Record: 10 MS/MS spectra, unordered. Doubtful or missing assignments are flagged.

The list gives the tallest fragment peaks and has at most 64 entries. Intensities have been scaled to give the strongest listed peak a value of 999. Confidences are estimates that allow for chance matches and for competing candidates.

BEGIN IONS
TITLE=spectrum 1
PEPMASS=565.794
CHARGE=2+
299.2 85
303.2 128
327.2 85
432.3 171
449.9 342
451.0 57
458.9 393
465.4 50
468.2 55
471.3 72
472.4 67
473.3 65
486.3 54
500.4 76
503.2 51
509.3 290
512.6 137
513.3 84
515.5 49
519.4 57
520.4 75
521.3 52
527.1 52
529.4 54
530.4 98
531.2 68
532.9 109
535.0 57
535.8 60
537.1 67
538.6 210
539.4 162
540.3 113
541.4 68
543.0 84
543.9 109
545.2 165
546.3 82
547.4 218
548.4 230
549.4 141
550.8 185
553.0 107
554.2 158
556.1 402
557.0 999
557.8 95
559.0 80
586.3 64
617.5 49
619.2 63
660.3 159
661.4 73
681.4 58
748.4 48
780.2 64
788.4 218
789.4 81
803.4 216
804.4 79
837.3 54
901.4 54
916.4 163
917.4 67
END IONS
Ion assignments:
- 303.2: y2 +QR
- 432.3: y3 +E
- 545.2: y4 +L
- 660.3: y5 +D
- 788.4: y6 +Q
- 916.4: y7 +Q
- 458.9: y7^2+
- 509.3: y8^2+ +T
- 471.3: b4
- 586.3: b5 +D
- 449.9: y7-H2O^2+
- 681.4: b6-H2O
- 557.0: precursor-H2O^2+
- 661.4: y5 M+1
- 789.4: y6 M+1
- 917.4: y7 M+1
Best candidate: ITQQDLEQR (confidence 0.99)
Modified residues: none
Order not shown by the fragments: Q8-R9

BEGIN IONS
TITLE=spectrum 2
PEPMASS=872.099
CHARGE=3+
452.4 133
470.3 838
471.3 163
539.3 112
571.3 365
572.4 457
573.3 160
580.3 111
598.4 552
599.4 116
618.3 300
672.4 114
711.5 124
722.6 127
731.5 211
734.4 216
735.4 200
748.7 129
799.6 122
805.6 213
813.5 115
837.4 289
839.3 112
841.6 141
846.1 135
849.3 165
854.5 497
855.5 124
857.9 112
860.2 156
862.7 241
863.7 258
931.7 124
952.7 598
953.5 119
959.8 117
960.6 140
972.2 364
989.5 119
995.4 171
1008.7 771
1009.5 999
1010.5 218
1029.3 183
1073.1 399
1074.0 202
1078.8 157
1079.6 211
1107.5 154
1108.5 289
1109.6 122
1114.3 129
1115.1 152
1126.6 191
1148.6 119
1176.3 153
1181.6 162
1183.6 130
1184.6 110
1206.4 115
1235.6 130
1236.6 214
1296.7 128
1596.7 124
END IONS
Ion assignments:
- 470.3: y4
- 598.4: y5 +Q
- 711.5: y6 +L
- 989.5: y8 +DY
- 972.2: y17^2+
- 672.4: b7
- 1183.6: b12
- 1296.7: b13 +I
- 813.5: b16^2+ +EAE
- 952.7: b18^2+ +DY
- 1008.7: b19^2+ +L
- 1073.1: b20^2+ +Q
- 452.4: y4-H2O
- 580.3: y5-H2O
- 539.3: b6-H2O
- 471.3: y4 M+1
- 599.4: y5 M+1
- 1184.6: b12 M+1
Best candidate: SLSVAVDGPEEVIEAEDYLQPTPR (confidence 0.90)
Modified residues: none
Order not shown by the fragments: S1-D7, G8-V12, E14-E16, D17-Y18, P21-R24

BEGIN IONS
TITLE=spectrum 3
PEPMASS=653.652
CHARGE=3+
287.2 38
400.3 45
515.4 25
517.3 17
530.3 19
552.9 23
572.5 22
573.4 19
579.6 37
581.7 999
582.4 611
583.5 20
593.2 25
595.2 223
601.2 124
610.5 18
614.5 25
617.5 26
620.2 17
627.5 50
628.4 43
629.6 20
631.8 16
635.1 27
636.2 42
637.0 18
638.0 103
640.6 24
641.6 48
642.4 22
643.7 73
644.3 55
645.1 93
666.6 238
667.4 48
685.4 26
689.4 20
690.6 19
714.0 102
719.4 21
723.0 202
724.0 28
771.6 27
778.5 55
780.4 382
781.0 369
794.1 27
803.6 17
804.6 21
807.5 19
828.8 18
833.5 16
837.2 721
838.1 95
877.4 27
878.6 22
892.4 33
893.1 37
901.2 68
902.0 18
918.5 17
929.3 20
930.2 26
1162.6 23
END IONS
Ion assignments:
- 877.4: y7
- 581.7: y11^2+
- 638.0: y12^2+ +I
- 666.6: y13^2+ +G
- 723.0: y14^2+ +L
- 780.4: y15^2+ +D
- 837.2: y16^2+ +I
- 901.2: y17^2+ +Q
- 601.2: y17^3+
- 287.2: b3 +TGQ
- 400.3: b4 +I
- 515.4: b5 +D
- 685.4: b7 +LG
- 893.1: b18^2+
- 644.3: y5-NH3
- 714.0: y14-H2O^2+
- 595.2: y17-H2O^3+
Best candidate: TGQIDLGIGAGVESMSMHR (confidence 0.99)
Modified residues: none
Order not shown by the fragments: T1-G2, G9-V12, E13-H18

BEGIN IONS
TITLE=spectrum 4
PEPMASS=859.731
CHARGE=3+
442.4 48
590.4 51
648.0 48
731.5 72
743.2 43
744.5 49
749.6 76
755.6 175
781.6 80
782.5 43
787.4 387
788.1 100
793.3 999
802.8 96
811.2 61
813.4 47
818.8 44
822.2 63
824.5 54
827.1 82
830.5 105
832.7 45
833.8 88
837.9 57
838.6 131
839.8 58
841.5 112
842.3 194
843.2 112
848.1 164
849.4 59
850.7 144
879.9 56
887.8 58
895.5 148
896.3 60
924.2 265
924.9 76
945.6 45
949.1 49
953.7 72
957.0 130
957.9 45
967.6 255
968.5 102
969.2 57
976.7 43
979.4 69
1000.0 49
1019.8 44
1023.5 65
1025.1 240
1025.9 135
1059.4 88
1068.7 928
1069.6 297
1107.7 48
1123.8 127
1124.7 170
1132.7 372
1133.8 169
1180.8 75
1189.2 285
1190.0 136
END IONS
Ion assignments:
- 849.4: y8
- 648.0: y13^2+
- 802.8: y16^2+ +PLV
- 837.9: y17^2+ +A
- 895.5: y18^2+ +D
- 924.2: y19^2+ +G
- 967.6: y20^2+ +S
- 1025.1: y21^2+ +D
- 1068.7: y22^2+ +S
- 1132.7: y23^2+ +Q
- 1189.2: y24^2+ +L
- 793.3: y24^3+
- 442.4: b4
- 731.5: b7 +SDS
- 1059.4: b22^2+ or y22-H2O^2+
- 1123.8: b23^2+ or y23-H2O^2+
Best candidate: TVLQSDSGDAPLVDGASDSGDEEKGK (confidence 0.90)
Modified residues: none
Order not shown by the fragments: T1-V2, P11-V13, D14-D18, S19-K26

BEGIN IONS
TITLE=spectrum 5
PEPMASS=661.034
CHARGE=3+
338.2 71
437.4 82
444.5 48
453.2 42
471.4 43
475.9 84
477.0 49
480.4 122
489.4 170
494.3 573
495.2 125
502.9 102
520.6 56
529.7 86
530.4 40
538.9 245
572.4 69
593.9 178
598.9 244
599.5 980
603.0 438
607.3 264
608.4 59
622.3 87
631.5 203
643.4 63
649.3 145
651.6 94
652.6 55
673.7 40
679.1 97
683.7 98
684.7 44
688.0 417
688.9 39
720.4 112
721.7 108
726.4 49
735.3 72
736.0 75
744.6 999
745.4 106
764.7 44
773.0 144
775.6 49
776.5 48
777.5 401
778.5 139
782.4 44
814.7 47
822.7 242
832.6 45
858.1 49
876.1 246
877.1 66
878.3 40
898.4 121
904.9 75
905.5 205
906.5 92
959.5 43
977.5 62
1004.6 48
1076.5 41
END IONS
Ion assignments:
- 437.4: y3 +VYR
- 607.3: y5 +LG
- 720.4: y6 +I
- 777.5: y7 +G
- 905.5: y8 +Q
- 1004.6: y9 +V
- 502.9: y9^2+
- 858.1: y16^2+
- 977.5: b9
- 489.4: b9^2+
- 1076.5: b10 +V
- 538.9: b10^2+
- 631.5: b12^2+ +QG
- 688.0: b13^2+ +I
- 773.0: b15^2+ +LG
- 822.7: b16^2+ +V
- 959.5: b9-H2O
- 480.4: b9-H2O^2+
- 622.3: b12-H2O^2+
- 679.1: b13-H2O^2+
- 494.3: y4 or b4
- 593.9: b11-H2O^2+ or y11-H2O^2+
- 603.0: y11^2+ or b11^2+
- 744.6: y14^2+ or b14^2+
- 608.4: y5 M+1
- 778.5: y7 M+1
- 906.5: y8 M+1
Best candidate: EHVKDPATVVQGILGVYR (confidence 0.99)
Modified residues: none
Order not shown by the fragments: E1-H2, V3-V9, L14-G15, Y17-R18

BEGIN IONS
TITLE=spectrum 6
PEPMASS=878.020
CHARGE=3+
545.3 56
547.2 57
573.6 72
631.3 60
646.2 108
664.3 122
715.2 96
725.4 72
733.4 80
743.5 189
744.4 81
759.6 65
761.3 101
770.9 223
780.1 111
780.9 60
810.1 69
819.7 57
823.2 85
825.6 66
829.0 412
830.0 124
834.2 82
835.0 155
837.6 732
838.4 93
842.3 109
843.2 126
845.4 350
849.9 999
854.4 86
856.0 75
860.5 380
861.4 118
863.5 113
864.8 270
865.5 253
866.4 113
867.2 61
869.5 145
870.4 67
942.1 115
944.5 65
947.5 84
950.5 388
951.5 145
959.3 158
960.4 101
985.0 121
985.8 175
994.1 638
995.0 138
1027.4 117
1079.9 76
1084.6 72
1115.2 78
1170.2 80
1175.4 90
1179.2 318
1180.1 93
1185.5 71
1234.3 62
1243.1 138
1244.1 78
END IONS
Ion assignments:
- 837.6: y14^2+
- 950.5: y16^2+ +PE
- 994.1: y17^2+ +S
- 646.2: b6
- 733.4: b7 +S
- 959.3: b9 +PE
- 1115.2: b20^2+
- 1179.2: b21^2+ +Q
- 715.2: b7-H2O
- 1243.1: b22^2+ or y22-H2O^2+
- 960.4: b9 M+1
Best candidate: ENESGESPEPTQEGNEDRNEQQE (confidence 0.90)
Modified residues: none
Order not shown by the fragments: E1-E6, P8-E9, P10-E20, Q22-E23

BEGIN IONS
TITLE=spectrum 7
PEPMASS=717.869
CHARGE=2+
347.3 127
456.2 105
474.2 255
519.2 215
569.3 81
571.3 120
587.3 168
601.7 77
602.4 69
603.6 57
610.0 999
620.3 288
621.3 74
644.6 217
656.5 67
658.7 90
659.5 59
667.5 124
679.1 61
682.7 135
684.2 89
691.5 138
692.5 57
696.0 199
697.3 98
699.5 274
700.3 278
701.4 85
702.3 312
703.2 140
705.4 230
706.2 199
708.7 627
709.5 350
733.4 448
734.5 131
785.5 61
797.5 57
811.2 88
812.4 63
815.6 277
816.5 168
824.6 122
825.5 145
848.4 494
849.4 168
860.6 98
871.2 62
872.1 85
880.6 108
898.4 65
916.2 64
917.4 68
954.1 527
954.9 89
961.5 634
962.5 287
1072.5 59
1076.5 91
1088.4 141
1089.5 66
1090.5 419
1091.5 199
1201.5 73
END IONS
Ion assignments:
- 347.3: y3 +LSK
- 519.2: y5 +GD
- 620.3: y6 +T
- 733.4: y7 +L
- 848.4: y8 +D
- 961.5: y9 +L
- 1090.5: y10 +E
- 610.0: y11^2+ +K
- 667.5: y12^2+ +D
- 474.2: b4
- 587.3: b5 +L
- 702.3: b6 +D
- 1088.4: b10
- 1201.5: b11 +L
- 1072.5: y10-H2O
- 456.2: b4-H2O
- 569.3: b5-H2O
- 684.2: b6-H2O
- 797.5: b7-H2O
- 898.4: b8-H2O
- 708.7: precursor-H2O^2+
- 621.3: y6 M+1
- 703.2: b6 M+1
- 734.5: y7 M+1
- 849.4: y8 M+1
- 962.5: y9 M+1
- 1089.5: b10 M+1
- 1091.5: y10 M+1
Best candidate: TDKELDLTGDLSK (confidence 0.99)
Modified residues: none
Order not shown by the fragments: G9-D10, S12-K13

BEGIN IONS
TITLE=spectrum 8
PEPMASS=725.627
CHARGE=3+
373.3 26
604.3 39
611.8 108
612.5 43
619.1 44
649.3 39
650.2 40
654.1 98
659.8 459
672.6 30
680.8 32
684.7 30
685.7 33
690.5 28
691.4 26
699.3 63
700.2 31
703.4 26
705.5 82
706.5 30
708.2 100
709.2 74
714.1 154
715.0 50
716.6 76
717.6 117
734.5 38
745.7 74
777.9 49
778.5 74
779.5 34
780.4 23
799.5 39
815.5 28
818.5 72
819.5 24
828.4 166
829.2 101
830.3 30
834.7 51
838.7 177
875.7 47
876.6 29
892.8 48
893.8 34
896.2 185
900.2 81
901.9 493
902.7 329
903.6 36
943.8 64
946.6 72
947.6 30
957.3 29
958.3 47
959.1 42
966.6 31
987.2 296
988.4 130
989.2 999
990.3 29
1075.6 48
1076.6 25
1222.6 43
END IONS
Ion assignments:
- 708.2: y6
- 901.9: y16^2+
- 966.6: y18^2+ +GA
- 900.2: b17^2+
- 611.8: b11-H2O^2+
Best candidate: DQGAC(+57.02)GSC(+57.02)WAFGAVEAMSDR (confidence 0.60)

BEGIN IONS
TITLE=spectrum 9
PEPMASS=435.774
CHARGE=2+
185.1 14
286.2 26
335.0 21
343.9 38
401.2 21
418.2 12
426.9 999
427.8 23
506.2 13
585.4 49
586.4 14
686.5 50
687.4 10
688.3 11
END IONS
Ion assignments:
- 585.4: y5
- 686.5: y6 +T
- 343.9: y6^2+
- 185.1: b2 +IA
- 286.2: b3 +T
- 426.9: precursor-H2O^2+
- 586.4: y5 M+1
- 687.4: y6 M+1
Best candidate: IATPLLSR (confidence 0.90)
Modified residues: none
Order not shown by the fragments: I1-A2, P4-R8

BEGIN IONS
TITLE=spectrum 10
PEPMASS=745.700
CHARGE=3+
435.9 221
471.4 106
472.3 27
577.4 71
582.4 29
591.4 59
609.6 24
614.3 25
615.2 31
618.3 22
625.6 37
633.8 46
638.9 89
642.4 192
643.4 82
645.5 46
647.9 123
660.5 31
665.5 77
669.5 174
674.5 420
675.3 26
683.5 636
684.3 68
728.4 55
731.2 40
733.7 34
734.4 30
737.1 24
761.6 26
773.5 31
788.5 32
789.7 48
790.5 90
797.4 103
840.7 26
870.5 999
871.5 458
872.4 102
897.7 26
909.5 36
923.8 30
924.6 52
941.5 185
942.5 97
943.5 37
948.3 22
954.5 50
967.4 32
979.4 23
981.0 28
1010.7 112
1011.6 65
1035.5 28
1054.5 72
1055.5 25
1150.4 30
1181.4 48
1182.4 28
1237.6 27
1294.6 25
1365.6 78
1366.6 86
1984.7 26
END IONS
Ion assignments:
- 642.4: y6
- 773.5: y7 +M
- 870.5: y8 +P
- 435.9: y8^2+
- 941.5: y9 +A
- 471.4: y9^2+
- 1054.5: y10 +L
- 577.4: y11^2+ +V
- 1010.7: y19^2+
- 967.4: b9
- 1181.4: b11 +DV
- 591.4: b11^2+
- 1294.6: b12 +L
- 647.9: b12^2+
- 1365.6: b13 +A
- 683.5: b13^2+
- 797.4: b15^2+ +PM
- 582.4: b11-H2O^2+
- 638.9: b12-H2O^2+
- 674.5: b13-H2O^2+
- 788.5: b15-H2O^2+
- 643.4: y6 M+1
- 871.5: y8 M+1
- 942.5: y9 M+1
- 1055.5: y10 M+1
- 1182.4: b11 M+1
Best candidate: SKDESGFSEDVLAPMPGVIEK (confidence 0.90)
Modified residues: none
Order not shown by the fragments: S1-K2, D3-E9, P16-K21

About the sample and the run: The sample is from Magallana gigas. Proteins were cut into peptides with trypsin. Fragment m/z values are accurate only to about 0.5.